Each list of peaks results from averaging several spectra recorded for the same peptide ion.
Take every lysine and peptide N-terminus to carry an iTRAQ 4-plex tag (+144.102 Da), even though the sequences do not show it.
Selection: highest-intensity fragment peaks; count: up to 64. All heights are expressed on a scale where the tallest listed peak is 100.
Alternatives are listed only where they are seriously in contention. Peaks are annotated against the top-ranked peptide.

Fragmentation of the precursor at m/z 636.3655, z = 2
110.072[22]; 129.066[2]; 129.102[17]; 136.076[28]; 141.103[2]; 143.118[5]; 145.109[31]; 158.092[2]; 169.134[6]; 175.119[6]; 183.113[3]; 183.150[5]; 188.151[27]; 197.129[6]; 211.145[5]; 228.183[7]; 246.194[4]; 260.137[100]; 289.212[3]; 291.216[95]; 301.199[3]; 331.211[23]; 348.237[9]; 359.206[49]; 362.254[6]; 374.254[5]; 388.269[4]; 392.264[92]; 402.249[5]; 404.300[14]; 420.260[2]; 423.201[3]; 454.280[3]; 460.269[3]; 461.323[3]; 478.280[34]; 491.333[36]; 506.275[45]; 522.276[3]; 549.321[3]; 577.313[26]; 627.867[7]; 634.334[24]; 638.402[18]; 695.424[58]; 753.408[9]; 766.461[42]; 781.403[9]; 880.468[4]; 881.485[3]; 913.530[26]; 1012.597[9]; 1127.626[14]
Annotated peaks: 129.066 [internal AG], 145.109 [whole tag], 260.137 [b1], 291.216 [y1], 331.211 [a2], 359.206 [b2], 374.254 [y2-H2O], 392.264 [y2], 423.201 [internal FAGF], 478.280 [a3], 491.333 [y3], 506.275 [b3], 549.321 [a4], 577.313 [b4], 634.334 [b5], 638.402 [y4], 695.424 [y5], 753.408 [a6], 766.461 [y6], 781.403 [b6], 880.468 [b7], 881.485 [b7 iso1], 913.530 [y7], 1012.597 [y8]
Match: DVFAGFVTK
Confidence: 0.99
Mods: only the fixed ones; Intensity explained: 77%; Bonds covered: 8 of 8; Protein: High molecular weight rhoptry protein 3 (RhopH3, Q8I395); Residues: 26-34; Species: Plasmodium falciparum; Stretches of unproven order: none

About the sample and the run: The sample was sourced from Plasmodium falciparum. Fragmentation: HCD.